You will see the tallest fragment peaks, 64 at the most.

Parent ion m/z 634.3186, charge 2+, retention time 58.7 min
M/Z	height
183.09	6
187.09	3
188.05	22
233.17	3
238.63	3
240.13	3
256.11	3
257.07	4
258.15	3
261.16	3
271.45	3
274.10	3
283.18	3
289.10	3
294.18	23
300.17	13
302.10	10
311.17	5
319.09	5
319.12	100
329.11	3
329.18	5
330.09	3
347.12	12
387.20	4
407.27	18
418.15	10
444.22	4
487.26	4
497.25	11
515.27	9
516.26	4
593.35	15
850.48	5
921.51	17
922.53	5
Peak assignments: a2 at 319.12, y2 at 294.18, y3 at 407.27, y8 at 921.51, y4 at 593.35, internal-LW at 300.17, b2 at 347.12, b3 at 418.15, y7 at 850.48, internal-AGSL at 329.18, internal-SLW at 387.20, internal-GSLW at 444.22, internal-GSL at 258.15, b2-H2O at 329.11, internal-GSL-H2O at 240.13, internal-LF-CO at 233.17, internal-LF at 261.16
Rank 1: C[Carbamidomethyl]WAGSLWLFK - very strong, 99%
Mods: carbamidomethylation on C1; Precursor error: +0.5 ppm; Bond coverage: 5 of 9; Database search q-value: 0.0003; Residues whose order the peaks leave open: C1-W2, G4-L6, F9-K10

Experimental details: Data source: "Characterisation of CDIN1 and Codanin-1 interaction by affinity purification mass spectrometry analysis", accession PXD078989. Source species: Homo sapiens. Experimental condition: strain: HUDEP-2. The enzyme used for digestion was trypsin. The instrument in this experiment was Q Exactive; ions were fragmented by HCD.